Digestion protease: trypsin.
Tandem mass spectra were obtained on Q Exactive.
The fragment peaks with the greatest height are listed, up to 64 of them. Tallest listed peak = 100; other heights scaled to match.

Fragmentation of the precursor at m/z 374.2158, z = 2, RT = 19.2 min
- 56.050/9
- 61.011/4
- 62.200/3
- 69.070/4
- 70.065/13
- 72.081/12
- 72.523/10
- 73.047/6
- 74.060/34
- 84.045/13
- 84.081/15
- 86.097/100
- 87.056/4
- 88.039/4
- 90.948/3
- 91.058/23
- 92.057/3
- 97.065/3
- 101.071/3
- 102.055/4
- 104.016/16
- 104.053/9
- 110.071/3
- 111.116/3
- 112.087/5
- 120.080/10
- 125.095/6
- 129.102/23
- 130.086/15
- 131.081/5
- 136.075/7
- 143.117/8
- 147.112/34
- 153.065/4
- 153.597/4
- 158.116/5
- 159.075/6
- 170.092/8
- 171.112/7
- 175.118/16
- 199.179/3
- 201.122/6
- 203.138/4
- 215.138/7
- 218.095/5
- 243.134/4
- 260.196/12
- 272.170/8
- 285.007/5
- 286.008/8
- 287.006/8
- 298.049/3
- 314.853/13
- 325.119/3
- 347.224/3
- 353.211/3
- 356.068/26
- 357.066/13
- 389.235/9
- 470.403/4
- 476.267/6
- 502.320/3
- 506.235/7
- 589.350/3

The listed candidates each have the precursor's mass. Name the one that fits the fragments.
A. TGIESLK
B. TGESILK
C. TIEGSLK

Which one? A, TGIESLK. In terms of matched b and y ions, the counts are 6 for A, 4 for B and 4 for C.

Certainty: 0.99
Labelled peaks: 147.112 = y1, 260.196 = y2, 347.224 = y3, 476.267 = y4, 589.350 = y5, 159.075 = b2, 129.102 = y1-18, 130.086 = y1-17, 74.060 = a1, 131.081 = a2, 84.045 = E-18 immonium, 84.081 = K-17 immonium, 86.097 = L/I immonium, 102.055 = E immonium